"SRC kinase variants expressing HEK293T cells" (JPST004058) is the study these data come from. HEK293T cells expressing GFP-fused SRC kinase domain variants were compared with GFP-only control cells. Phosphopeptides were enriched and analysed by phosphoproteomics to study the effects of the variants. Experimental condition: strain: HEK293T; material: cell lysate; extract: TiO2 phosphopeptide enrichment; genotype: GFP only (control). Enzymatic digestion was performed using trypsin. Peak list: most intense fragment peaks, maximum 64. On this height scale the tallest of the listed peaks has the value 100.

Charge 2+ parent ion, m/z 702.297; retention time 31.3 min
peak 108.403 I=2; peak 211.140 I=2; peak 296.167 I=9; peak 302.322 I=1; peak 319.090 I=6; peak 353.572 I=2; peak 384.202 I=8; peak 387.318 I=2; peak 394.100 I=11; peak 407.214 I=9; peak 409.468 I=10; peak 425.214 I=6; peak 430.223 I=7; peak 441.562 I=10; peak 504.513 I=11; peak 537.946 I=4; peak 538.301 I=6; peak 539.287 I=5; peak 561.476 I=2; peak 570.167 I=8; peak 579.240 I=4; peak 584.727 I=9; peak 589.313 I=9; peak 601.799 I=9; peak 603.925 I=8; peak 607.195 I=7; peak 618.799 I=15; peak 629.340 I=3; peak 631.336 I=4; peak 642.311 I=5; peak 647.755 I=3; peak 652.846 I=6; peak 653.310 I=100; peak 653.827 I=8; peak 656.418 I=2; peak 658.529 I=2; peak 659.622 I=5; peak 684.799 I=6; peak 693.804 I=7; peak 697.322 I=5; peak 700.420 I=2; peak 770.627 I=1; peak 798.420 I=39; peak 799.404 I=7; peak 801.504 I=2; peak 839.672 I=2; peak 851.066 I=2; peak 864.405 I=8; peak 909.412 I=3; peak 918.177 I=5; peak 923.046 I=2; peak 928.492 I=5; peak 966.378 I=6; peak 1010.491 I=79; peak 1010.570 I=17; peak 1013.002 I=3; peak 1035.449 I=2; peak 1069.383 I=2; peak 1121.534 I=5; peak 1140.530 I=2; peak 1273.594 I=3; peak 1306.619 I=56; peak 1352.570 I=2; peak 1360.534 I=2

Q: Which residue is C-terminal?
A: R, arginine.

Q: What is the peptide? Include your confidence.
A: S(ph)PEPDPYLSYR
Estimated confidence: 0.99
Alternatives: none in contention

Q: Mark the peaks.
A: 425.214 y3; 538.301 y4; 798.420 y6; 1010.491 y8; 618.799 y10^2+; 394.100 b3; 1121.534 y9-H2O; 653.310 p-H3PO4^2+

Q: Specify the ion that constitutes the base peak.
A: The peak at m/z 653.310 is assigned to p-H3PO4^2+, which represents the whole peptide after loss of phosphoric acid.

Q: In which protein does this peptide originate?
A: Dual specificity protein kinase CLK3 (CLK3, P49761), residues 9 to 19.